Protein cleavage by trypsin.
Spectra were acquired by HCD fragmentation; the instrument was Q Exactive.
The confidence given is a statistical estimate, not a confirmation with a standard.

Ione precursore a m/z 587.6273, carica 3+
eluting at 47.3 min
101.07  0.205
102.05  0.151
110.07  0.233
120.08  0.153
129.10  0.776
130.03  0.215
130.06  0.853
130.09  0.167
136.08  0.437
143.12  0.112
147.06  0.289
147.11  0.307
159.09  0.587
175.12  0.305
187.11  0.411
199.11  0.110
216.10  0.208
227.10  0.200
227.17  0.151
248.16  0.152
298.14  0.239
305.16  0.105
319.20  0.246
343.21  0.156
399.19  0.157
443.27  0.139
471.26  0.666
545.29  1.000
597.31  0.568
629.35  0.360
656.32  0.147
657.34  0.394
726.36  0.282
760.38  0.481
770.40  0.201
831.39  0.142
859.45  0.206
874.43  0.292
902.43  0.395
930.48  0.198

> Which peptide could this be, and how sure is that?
{"RSVQWC(+71.04)AVSQPEATK": "highly likely"}

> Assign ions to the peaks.
imm(Q) 101.07 | imm(E) 102.05 | y_1-H2O 129.10 | y_1-NH3 130.09 | y_1 147.11 | imm(W) 159.09 | int SV 187.11 | int PE-CO 199.11 | int SQ 216.10 | int PE 227.10 | y_2 248.16 | int PEA 298.14 | y_3 319.20 | b_3 343.21 | a_4 443.27 | b_4 471.26 | y_5 545.29 | a_5 629.35 | y_6-NH3 656.32 | b_5 657.34 | y_7 760.38 | b_6 831.39 | y_8 859.45 | a_7 874.43 | b_7 902.43 | y_9 930.48

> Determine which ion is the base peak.
The peak at m/z 545.29 is y_5: the last 5 residues (PEATK), charge 1+.